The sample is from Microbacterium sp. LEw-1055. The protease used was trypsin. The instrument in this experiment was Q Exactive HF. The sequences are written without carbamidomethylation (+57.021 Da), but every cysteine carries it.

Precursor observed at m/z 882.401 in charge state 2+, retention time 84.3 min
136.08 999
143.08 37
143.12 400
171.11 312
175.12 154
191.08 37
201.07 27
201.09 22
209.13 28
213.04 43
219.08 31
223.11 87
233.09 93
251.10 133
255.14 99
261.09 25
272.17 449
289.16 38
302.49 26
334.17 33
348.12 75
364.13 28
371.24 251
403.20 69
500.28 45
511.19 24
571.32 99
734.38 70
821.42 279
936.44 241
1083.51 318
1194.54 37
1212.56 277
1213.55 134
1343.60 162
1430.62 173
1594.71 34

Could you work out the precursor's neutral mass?
M = (m/z − 1.00728) × 2 = 1762.787 Da.

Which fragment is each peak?
  136.08 imm Y
  143.12 a(2)
  171.11 b(2)
  175.12 y(1)
  191.08 internal SM-CO
  201.07 internal SM-H2O
  201.09 internal AE
  219.08 internal SM
  223.11 internal YS-CO
  233.09 internal ME-CO
  251.10 internal YS
  255.14 y(2)-NH3
  261.09 internal ME
  272.17 y(2)
  334.17 b(3)
  348.12 internal SME
  371.24 y(3)
  403.20 b(4)-H2O
  500.28 y(4)
  511.19 internal YSME
  571.32 y(5)
  734.38 y(6)
  821.42 y(7)
  936.44 y(8)
  1083.51 y(9)
  1194.54 y(10)-H2O
  1212.56 y(10)
  1343.60 y(11)
  1430.62 y(12)

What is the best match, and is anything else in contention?
AVYSMEFDSYAEVPR
Probability correct: 99%

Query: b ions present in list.
b2 and b3.

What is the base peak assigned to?
The peak at m/z 136.08 is imm Y: the immonium ion of tyrosine.

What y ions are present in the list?
y1, y2, y3, y4, y5, y6, y7, y8, y9, y10, y11 and y12.

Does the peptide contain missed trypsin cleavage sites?
There are none.